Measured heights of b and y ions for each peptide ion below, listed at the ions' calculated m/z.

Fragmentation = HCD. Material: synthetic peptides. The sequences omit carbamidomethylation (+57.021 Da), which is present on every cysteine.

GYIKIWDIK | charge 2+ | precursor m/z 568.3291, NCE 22
147.113 <11> "y1"
221.092 <6> "b2"
260.197 <100> "y2"
334.176 <6> "b3"
375.224 <2> "y3"
401.745 <2> "y6 2+"
458.287 <11> "y7 2+"
462.271 <2> "b4"
539.818 <2> "y8 2+"
561.303 <6> "y4"
575.355 <8> "b5"
674.387 <8> "y5"
761.434 <2> "b6"
802.482 <9> "y6"
876.461 <54> "b7"
915.566 <3> "y7"
989.545 <5> "b8"

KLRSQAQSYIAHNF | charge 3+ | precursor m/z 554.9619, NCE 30
166.086 <47> "y1"
242.186 <20> "b2"
280.129 <73> "y2"
307.193 <20> "b5 2+"
342.711 <80> "b6 2+"
382.690 <7> "y6 2+"
406.741 <100> "b7 2+"
417.188 <93> "y3"
450.257 <60> "b8 2+"
488.225 <87> "y4"
531.788 <60> "b9 2+"
588.330 <40> "b10 2+"
601.309 <73> "y5"
613.378 <27> "b5"
623.849 <80> "b11 2+"
684.415 <40> "b6"
692.378 <53> "b12 2+"
711.350 <20> "y12 2+"
764.373 <40> "y6"
767.892 <33> "y13 2+"
812.474 <20> "b7"
851.405 <80> "y7"
899.506 <7> "b8"
979.463 <7> "y8"
1062.569 <7> "b9"
1246.690 <13> "b11"

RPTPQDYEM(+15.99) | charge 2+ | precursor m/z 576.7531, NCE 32
166.053 <71> "y1"
254.161 <23> "b2"
295.096 <10> "y2"
348.177 <3> "b6 2+"
355.209 <22> "b3"
429.709 <2> "b7 2+"
458.159 <3> "y3"
580.320 <17> "b5"
695.347 <100> "b6"
798.297 <4> "y6"
858.410 <36> "b7"
987.453 <53> "b8"

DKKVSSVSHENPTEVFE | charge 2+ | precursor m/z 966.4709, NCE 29
244.129 <9> "b2"
295.129 <17> "y2"
372.224 <13> "b3"
471.293 <17> "b4"
606.304 <9> "b11 2+"
705.355 <13> "b13 2+"
721.340 <17> "y6"
744.425 <9> "b7"
769.876 <78> "b14 2+"
819.410 <100> "b15 2+"
892.944 <43> "b16 2+"
908.957 <13> "y16 2+"
968.516 <9> "b9"
1097.559 <9> "b10"
1188.517 <9> "y10"
1211.601 <22> "b11"
1374.617 <4> "y12"

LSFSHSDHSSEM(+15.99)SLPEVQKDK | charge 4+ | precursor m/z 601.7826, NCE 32
147.113 <6> "y1"
201.123 <11> "b2"
262.140 <5> "y2"
309.184 <2> "y5 2+"
390.235 <7> "y3"
405.507 <2> "b11 3+"
422.232 <47> "y7 2+"
454.519 <8> "b12 3+"
456.204 <4> "b8 2+"
478.774 <2> "y8 2+"
483.530 <3> "b13 3+"
499.720 <1> "b9 2+"
518.293 <9> "y4"
543.236 <2> "b10 2+"
572.283 <3> "b5"
595.808 <2> "y10 2+"
607.757 <23> "b11 2+"
617.362 <18> "y5"
657.302 <1> "y17 3+"
681.275 <31> "b12 2+"
686.313 <3> "y18 3+"
703.845 <2> "y12 2+"
724.791 <38> "b13 2+"
735.336 <6> "y19 3+"
746.404 <11> "y6"
764.346 <9> "y20 3+"
781.333 <3> "b14 2+"
815.891 <1> "y14 2+"
843.457 <100> "y7"
911.401 <2> "b8"
916.920 <2> "y16 2+"
956.541 <1> "y8"
998.433 <2> "b9"
1043.573 <2> "y9"
1214.507 <2> "b11"

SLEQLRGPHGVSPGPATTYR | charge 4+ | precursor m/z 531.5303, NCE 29
175.119 <2> "y1"
201.123 <2> "b2"
338.182 <4> "y2"
354.687 <19> "y6 2+"
431.725 <1> "y8 2+"
439.230 <10> "y3"
509.775 <3> "b9 2+"
528.615 <3> "b16 3+"
538.286 <6> "b10 2+"
540.278 <34> "y4"
562.297 <1> "b17 3+"
587.820 <11> "b11 2+"
611.315 <21> "y5"
631.336 <37> "b12 2+"
679.862 <1> "b13 2+"
708.367 <100> "y6"
765.389 <3> "y7"
792.418 <5> "b16 2+"
1018.543 <2> "b9"
1174.633 <1> "b11"

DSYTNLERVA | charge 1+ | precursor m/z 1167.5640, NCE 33
189.123 <1> "y2"
203.066 <1> "b2"
345.224 <36> "y3"
366.130 <6> "b3"
467.177 <9> "b4"
474.267 <5> "y4"
581.220 <7> "b5"
587.351 <6> "y5"
694.304 <15> "b6"
701.394 <6> "y6"
802.442 <4> "y7"
823.347 <4> "b7"
965.505 <3> "y8"
979.448 <29> "b8"
1052.537 <100> "y9"
1078.516 <8> "b9"

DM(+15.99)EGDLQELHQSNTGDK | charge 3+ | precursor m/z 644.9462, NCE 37
147.113 <52> "y1"
262.140 <34> "y2"
263.070 <86> "b2"
319.161 <50> "y3"
392.112 <12> "b3"
420.209 <39> "y4"
443.704 <51> "y8 2+"
449.134 <4> "b4"
500.246 <15> "y9 2+"
534.252 <26> "y5"
564.161 <5> "b5"
564.768 <8> "y10 2+"
621.284 <97> "y6"
628.797 <9> "y11 2+"
685.339 <25> "y12 2+"
742.852 <6> "y13 2+"
749.342 <73> "y7"
771.363 <31> "y14 2+"
835.884 <8> "y15 2+"
886.401 <100> "y8"
999.485 <36> "y9"
1128.528 <31> "y10"
1256.587 <7> "y11"

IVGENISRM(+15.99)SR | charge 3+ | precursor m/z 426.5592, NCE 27
213.160 <5> "b2"
440.227 <3> "y7 2+"
504.748 <1> "y8 2+"
533.259 <100> "y9 2+"
582.793 <41> "y10 2+"

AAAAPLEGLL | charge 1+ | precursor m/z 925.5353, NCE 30
143.081 <3> "b2"
214.119 <26> "b3"
245.186 <3> "y2"
285.156 <15> "b4"
382.208 <9> "b5"
431.250 <8> "y4"
495.293 <8> "b6"
624.335 <12> "b7"
641.387 <100> "y6"
681.357 <11> "b8"
712.424 <10> "y7"
794.441 <11> "b9"

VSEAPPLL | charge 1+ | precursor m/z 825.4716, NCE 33
187.108 <2> "b2"
245.186 <2> "y2"
316.150 <2> "b3"
342.239 <11> "y3"
387.187 <2> "b4"
439.292 <100> "y4"
484.240 <2> "b5"
510.329 <2> "y5"
694.377 <2> "b7"